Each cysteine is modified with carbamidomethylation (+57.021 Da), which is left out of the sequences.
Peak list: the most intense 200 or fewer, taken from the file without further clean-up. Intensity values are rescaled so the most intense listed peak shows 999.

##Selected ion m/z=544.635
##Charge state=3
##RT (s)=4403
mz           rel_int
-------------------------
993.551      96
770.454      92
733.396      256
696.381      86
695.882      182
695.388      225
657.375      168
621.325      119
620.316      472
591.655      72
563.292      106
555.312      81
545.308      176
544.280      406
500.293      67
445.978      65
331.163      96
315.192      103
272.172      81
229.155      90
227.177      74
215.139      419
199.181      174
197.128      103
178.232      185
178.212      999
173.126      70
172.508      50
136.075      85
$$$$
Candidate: ELPGK[GG]FLLGYQPR (99%)
Modified residues: a diglycine remnant of ubiquitin on K5
Elemental formula: C76H118N20O20
Bond coverage: 6 of 12
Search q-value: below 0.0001
Species: Homo sapiens
Order taken from the database: E1-L2, P3-K5, F6-L7, Y10-Q11, P12-R13
Peak identities: immonium Y 136.075, int(LL-CO) 199.181, a2 215.139, int(LL) 227.177, y2 272.172, y4 563.292, y5 620.316, y5 iso1 621.325, int(PGK[GG]FL) 657.375, y11++ 695.388, y6 733.396, int(PGK[GG]FLL) 770.454, y8 993.551

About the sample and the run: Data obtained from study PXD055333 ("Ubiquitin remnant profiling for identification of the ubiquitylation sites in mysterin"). Taxon: Homo sapiens. Sample details: strain: HEK293T; material: cells; genotype: mysterin wild type overexpression; extract: K-ε-GG ubiquitin remnant peptide enrichment. enzyme=trypsin. These are HCD spectra acquired on Orbitrap Fusion Lumos.